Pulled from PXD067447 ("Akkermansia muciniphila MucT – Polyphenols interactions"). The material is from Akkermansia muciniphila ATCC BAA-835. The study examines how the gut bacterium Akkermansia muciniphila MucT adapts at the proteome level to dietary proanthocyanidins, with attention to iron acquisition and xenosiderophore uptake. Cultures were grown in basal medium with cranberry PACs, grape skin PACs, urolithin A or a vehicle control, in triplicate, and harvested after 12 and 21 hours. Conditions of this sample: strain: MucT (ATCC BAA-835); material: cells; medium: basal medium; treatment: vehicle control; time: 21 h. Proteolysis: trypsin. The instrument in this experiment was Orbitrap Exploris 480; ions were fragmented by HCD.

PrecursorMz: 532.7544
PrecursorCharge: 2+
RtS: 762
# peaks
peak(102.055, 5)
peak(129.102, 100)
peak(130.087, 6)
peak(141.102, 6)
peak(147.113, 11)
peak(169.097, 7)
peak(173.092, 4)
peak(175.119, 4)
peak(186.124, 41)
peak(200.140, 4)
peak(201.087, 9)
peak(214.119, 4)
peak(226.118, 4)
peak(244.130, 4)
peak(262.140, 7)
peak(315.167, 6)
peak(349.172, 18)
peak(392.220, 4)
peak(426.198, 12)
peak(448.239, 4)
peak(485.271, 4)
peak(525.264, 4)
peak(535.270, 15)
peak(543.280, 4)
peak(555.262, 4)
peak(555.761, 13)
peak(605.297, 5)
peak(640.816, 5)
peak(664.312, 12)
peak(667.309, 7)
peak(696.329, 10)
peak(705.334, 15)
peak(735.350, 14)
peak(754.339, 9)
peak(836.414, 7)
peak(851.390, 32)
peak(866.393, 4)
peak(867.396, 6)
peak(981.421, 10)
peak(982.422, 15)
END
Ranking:
* NVPSYEEAR, probability 0.99
Mods: none; Elemental formula: C45H69N13O17; Bonds covered: 4 of 8; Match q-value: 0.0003; From protein: Uncharacterized protein (Amuc_1071, B2UR12); Protein positions: 147-155; Observed mass: 1063.494 Da; Residues whose order the peaks leave open: N1-V2, Y5-A8
Peaks accounted for: 102.06 imm(E); 175.12 y1; 186.12 a2; 214.12 b2; 426.20 y7 2+; 667.31 y5; 754.34 y6; 851.39 y7
Apparently also in the isolation window: GKEAVKDMAESVSDK [z=3] - 147.11 y1; 262.14 y2; 315.17 b3; 349.17 y3; 448.24 y4; 485.27 b5; 535.27 y5; 664.31 y6; 735.35 y7; 866.39 y8; 981.42 y9